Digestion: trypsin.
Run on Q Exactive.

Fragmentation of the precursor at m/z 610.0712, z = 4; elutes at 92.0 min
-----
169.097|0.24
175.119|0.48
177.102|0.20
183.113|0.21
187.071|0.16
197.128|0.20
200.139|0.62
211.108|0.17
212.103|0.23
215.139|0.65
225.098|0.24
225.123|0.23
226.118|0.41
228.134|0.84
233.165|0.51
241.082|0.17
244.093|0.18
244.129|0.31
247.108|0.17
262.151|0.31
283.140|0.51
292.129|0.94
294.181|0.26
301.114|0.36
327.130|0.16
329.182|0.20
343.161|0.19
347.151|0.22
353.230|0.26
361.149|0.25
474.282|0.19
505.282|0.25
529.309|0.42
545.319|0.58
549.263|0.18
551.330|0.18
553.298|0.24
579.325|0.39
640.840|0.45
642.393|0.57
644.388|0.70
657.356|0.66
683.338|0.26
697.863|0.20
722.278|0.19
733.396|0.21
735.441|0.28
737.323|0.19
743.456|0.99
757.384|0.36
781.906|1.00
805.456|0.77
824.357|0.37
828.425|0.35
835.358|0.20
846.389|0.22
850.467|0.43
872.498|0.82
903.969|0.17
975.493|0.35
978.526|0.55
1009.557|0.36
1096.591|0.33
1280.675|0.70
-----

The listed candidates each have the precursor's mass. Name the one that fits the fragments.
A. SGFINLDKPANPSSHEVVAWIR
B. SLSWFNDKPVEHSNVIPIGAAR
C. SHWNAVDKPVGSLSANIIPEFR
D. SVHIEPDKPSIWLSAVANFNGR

A, which is SGFINLDKPANPSSHEVVAWIR.

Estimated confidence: 99%
Peak identities:
175.119  y1
474.282  y3
545.319  y4
644.388  y5
743.456  y6
872.498  y7
1009.557  y8
505.282  y8²⁺
1096.591  y9
1280.675  y11
640.840  y11²⁺
697.863  y12²⁺
781.906  y14²⁺
292.129  b3
283.140  internal PAN
343.161  internal NLD
Likely co-fragmented peptide: RPVPEPGPNEVLLQMHSVGIC[Carbamidomethyl]GSDVHYWQHGR, charge 6, m/z 609.47; its peaks: b3 353.230, b5 579.325, y5 683.338, b7 733.396